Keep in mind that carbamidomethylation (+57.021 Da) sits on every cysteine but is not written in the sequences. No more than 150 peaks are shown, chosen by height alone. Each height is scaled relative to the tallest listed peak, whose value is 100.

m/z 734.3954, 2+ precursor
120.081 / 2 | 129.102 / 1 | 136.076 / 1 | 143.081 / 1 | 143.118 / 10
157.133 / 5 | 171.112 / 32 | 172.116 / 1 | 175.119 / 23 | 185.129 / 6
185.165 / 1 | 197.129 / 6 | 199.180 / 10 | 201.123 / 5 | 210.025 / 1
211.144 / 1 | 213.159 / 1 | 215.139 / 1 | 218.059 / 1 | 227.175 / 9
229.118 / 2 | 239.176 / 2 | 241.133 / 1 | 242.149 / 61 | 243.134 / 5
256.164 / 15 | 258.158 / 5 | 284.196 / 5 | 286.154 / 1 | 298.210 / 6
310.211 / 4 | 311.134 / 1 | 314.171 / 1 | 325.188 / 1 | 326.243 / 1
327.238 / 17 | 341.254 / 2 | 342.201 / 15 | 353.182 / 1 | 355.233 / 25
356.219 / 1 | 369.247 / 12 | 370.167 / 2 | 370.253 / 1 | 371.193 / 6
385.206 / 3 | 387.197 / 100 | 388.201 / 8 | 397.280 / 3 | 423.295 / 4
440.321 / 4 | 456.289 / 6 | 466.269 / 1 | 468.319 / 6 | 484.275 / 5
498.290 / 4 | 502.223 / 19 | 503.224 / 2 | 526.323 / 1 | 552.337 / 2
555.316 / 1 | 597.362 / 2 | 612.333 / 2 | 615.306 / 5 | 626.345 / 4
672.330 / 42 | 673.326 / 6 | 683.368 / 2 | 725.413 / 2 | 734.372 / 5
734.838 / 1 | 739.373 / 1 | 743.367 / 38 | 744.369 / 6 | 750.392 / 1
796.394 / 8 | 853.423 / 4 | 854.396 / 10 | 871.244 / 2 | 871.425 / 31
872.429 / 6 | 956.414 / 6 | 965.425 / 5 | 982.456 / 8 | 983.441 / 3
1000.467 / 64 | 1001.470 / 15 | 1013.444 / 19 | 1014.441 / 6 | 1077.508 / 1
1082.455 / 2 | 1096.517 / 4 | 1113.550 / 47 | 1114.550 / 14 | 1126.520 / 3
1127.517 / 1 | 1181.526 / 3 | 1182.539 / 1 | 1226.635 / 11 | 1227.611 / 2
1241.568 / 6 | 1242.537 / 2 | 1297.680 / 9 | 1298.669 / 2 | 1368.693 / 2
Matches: {"VAALLEQAGIDPDR": "confident"}
Chemical formula: C63H106N18O22 | Theoretical neutral mass: 1466.7729 Da | Precursor error: +2.3 ppm | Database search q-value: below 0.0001 | From protein: Integration host factor (RAM_43155, A0A9R0UDS7) | Residues: 58-71 | Species: Amycolatopsis mediterranei | Order taken from the database: V1-A2, P12-D13
Peaks accounted for:
m/z 175.119: y1
m/z 387.197: y3
m/z 502.223: y4
m/z 615.306: y5
m/z 672.330: y6
m/z 743.367: y7
m/z 871.425: y8
m/z 1000.467: y9
m/z 1113.550: y10
m/z 1226.635: y11
m/z 1297.680: y12
m/z 171.112: b2
m/z 242.149: b3
m/z 355.233: b4
m/z 468.319: b5
m/z 597.362: b6
m/z 725.413: b7
m/z 370.167: y3-NH3
m/z 854.396: y8-NH3
m/z 982.456: y9-H2O
m/z 983.441: y9-NH3
m/z 1096.517: y10-NH3
m/z 143.118: a2
m/z 327.238: a4
m/z 440.321: a5
m/z 143.081: internal AA
m/z 157.133: internal AL-CO
m/z 185.129: internal AL
m/z 199.180: internal LL-CO
m/z 201.123: internal ID-CO
m/z 215.139: internal LE-CO
m/z 227.175: internal LL
m/z 229.118: internal ID
m/z 243.134: internal LE
m/z 256.164: internal AAL
m/z 298.210: internal ALL
m/z 353.182: internal LEQ-H2O
m/z 356.219: internal LLE
m/z 369.247: internal AALL
m/z 371.193: internal LEQ
m/z 484.275: internal LLEQ
m/z 172.116: b2 isotope
m/z 370.253: internal AALL isotope
m/z 388.201: y3 isotope
m/z 503.224: y4 isotope
m/z 744.369: y7 isotope
m/z 872.429: y8 isotope
m/z 1001.470: y9 isotope
m/z 1114.550: y10 isotope

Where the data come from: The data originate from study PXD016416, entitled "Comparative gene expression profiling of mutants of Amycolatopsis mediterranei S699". Species: Amycolatopsis mediterranei S699. The sample: material: cells. Enzyme used for proteolysis: trypsin. Mass spectrometer: Q Exactive.